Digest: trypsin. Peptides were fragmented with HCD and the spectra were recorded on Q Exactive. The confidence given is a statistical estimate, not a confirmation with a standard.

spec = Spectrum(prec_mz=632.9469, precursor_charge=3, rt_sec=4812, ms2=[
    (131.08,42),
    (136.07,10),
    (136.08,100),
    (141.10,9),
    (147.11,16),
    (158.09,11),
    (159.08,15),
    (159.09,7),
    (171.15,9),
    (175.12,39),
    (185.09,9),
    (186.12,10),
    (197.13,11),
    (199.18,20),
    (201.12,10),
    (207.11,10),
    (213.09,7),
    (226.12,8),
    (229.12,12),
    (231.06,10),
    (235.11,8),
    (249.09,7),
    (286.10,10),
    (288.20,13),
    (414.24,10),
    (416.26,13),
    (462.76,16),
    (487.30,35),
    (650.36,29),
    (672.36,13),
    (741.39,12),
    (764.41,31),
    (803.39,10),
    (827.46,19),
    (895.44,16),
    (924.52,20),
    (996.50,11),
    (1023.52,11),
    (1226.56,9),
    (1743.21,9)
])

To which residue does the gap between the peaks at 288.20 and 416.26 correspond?
Gap of 128.06 observed, consistent with residue mass 128.06 for glutamine (Q).

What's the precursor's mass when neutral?
1895.819 Da, from (m/z − 1.00728) × 3.

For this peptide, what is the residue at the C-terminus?
Arginine (R)

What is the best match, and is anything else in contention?
* SAYDSTM[Oxidation]ETMNYAQIR [99%]

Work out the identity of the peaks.
ion	m/z
a2	131.08
imm Y	136.08
y1-NH3	158.09
b2	159.08
y1	175.12
internal AY-CO	207.11
internal AY	235.11
internal TM[Oxidation]	249.09
y2	288.20
y3	416.26
y4	487.30
y5	650.36
y6	764.41
y7	895.44
y8	996.50

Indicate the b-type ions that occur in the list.
b2.